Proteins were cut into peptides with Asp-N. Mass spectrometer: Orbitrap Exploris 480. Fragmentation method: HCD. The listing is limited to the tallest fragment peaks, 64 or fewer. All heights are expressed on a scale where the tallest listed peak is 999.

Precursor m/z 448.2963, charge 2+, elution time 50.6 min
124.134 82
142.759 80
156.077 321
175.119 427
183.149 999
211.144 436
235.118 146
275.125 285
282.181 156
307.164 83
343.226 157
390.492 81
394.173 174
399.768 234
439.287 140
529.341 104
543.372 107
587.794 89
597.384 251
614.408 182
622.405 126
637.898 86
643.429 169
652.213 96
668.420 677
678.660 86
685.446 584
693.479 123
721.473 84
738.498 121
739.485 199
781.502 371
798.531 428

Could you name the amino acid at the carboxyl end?
The residue is arginine (R).

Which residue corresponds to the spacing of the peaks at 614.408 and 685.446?
The difference is 71.038, which corresponds to alanine (A), residue mass 71.037.

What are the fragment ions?
175.119 -> y1+, 183.149 -> a2+, 211.144 -> b2+, 282.181 -> b3+, 343.226 -> y6++, 399.768 -> y7++, 439.287 -> p-H2O++, 543.372 -> y4+, 597.384 -> y5-NH3+, 614.408 -> y5+, 622.405 -> b6+, 668.420 -> y6-NH3+, 685.446 -> y6+, 693.479 -> a7+, 721.473 -> b7+, 781.502 -> y7-NH3+, 798.531 -> y7+

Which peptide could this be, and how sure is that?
{"PLAALRVR": "99%"}

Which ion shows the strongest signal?
The annotation at m/z 183.149 is a2+, which stands for the first 2 residues (PL), charge 1+, minus CO.